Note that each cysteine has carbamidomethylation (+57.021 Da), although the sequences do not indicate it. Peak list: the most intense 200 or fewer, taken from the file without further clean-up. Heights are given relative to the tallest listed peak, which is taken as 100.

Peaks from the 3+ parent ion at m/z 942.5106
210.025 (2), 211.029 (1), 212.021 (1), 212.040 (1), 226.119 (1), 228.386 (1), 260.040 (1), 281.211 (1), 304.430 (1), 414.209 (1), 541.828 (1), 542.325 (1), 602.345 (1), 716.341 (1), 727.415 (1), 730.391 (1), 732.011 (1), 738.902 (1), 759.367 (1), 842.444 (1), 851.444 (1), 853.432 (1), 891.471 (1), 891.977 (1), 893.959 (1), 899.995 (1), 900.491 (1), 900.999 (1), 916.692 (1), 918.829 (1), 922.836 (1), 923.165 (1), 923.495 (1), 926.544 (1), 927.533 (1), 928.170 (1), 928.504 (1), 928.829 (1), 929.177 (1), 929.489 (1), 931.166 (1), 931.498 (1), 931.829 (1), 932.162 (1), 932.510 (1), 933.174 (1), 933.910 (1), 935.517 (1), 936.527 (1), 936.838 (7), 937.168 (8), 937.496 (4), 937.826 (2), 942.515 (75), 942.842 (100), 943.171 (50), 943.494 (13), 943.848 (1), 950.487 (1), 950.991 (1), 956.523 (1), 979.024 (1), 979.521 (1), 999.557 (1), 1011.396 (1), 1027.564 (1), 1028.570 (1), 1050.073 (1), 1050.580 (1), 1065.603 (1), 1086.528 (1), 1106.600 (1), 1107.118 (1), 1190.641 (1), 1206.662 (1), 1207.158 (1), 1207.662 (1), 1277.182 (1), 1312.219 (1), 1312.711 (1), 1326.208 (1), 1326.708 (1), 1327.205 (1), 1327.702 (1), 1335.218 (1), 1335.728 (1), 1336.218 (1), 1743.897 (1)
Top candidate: RGAESILAASAPPQHQERPGAVAIGSVR
Match confidence: 90%
Molecular formula: C120H201N41O38 | Calculated monoisotopic mass: 2824.5056 Da | Explained intensity: 90% | Cleavages seen: 11 of 27 | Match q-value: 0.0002 | Source protein: Ataxin-2-like protein (Atxn2l, Q7TQH0) | Protein positions: 71-98 | Taxon: Mus musculus | Neutral mass: 2824.510 Da | Order taken from the database: G2-E4, S5-I6, P12-Q14, H15-E17, P19-V27
Fragment assignments: 926.544 y10, 541.828 y11^2, 738.902 y14^2, 899.995 y17^2, 935.517 y18^2, 979.024 y19^2, 1050.073 y21^2, 1106.600 y22^2, 1206.662 y24^2, 1335.218 y27^2, 414.209 b4, 727.415 b7, 956.523 b10, 1027.564 b11, 1743.897 b17, 950.487 b18^2, 1326.208 b27^2, 1065.603 y11-NH3, 730.391 y14-NH3^2, 842.444 y16-H2O^2, 891.471 y17-NH3^2, 999.557 a11, 936.527 precursor-H2O^3, 936.838 precursor-NH3^3, 942.515 precursor^3, 226.119 int. PQ, 542.325 y11^2 isotope, 891.977 y17-NH3^2 isotope, 900.491 y17^2 isotope, 900.999 y17^2 2nd isotope, 937.168 precursor-NH3^3 isotope, 937.496 precursor-NH3^3 2nd isotope, 937.826 precursor-NH3^3 3rd isotope, 942.842 precursor^3 isotope, 943.171 precursor^3 2nd isotope, 950.991 b18^2 isotope, 979.521 y19^2 isotope, 1028.570 b11 isotope, 1050.580 y21^2 isotope, 1207.158 y24^2 isotope, 1207.662 y24^2 2nd isotope, 1326.708 b27^2 isotope, 1327.205 b27^2 2nd isotope, 1327.702 b27^2 3rd isotope, 1335.728 y27^2 isotope, 1336.218 y27^2 2nd isotope

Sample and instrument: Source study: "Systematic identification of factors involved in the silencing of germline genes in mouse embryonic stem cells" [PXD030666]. The biological source of the sample is Mus musculus. Sample conditions: material: embryonic stem cells; genotype: Usp7 knockout; treatment: anti-USP7 immunoprecipitation; extract: USP7 immunoprecipitate. Digestion: trypsin. For these measurements the instrument was Q Exactive Plus.